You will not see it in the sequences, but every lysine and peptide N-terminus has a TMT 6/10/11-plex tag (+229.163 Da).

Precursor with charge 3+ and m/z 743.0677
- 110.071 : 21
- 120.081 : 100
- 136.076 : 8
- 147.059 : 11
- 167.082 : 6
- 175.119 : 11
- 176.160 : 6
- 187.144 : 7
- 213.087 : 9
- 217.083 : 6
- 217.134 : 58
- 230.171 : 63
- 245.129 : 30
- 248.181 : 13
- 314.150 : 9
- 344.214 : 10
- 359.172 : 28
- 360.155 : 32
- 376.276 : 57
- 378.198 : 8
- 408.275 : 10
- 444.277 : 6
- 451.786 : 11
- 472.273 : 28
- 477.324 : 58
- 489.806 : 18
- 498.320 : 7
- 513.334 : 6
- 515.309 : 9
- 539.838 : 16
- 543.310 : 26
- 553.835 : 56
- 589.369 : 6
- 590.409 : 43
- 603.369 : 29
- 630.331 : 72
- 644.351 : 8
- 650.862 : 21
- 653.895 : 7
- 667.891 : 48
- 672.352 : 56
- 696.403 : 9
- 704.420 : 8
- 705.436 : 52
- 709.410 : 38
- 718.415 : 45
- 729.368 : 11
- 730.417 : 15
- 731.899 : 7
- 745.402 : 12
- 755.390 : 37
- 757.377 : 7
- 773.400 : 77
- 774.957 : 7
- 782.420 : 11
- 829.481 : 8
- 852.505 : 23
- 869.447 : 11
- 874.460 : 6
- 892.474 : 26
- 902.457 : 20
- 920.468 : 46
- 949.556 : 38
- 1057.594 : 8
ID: NQAETFPFNPFDLTK - 0.99
Elemental formula: C98[13C]8H157N21[15N]2O29; Calculated mass: 2226.1727 Da; Error: +3.9 ppm; Share of listed intensity explained: 60%; Source protein: Catalase (CAT, P04040); Protein positions: 287-301; Taxon: Homo sapiens; Measured neutral mass: 2226.181 Da; Specificity: one end was not made by the enzyme; Order not shown by the fragments: P7-N9
Explained peaks: {"F immonium": 120.081, "FP-CO internal": 217.134, "cleaved tag": 230.171, "FP internal": 245.129, "b1+": 344.214, "PFN internal": 359.172, "PFD internal": 360.155, "y1+": 376.276, "a2+": 444.277, "b2+": 472.273, "y2+": 477.324, "b3+": 543.310, "y3+": 590.409, "b4+": 672.352, "y4+": 705.436, "a5+": 745.402, "b5-H2O+": 755.390, "b5+": 773.400, "y5+": 852.505, "a6+": 892.474, "b6-H2O+": 902.457, "b6+": 920.468, "y6+": 949.556}

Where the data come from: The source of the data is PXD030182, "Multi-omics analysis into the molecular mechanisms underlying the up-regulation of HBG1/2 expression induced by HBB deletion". Sample organism: Homo sapiens. Sample conditions: strain: HUDEP2; material: cells; mixed conditions: wild type and HBB knockout. Proteolysis: trypsin. Instrument: LTQ Orbitrap (fragmentation by HCD).